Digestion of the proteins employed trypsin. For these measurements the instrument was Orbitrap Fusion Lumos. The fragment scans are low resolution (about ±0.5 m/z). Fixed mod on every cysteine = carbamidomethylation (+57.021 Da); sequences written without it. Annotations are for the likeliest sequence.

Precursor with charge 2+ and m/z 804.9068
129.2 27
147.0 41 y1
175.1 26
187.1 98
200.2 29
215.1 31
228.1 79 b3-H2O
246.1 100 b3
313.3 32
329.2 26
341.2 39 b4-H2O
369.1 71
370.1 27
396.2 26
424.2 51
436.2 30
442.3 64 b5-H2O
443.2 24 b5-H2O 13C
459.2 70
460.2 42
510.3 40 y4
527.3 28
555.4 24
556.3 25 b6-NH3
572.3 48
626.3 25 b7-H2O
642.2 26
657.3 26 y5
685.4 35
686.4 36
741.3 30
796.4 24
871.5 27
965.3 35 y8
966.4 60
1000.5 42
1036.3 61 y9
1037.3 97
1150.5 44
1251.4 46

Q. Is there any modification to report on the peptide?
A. No, there is none to report.

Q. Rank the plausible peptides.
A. SGTLTIAGNHFDFTK (secure)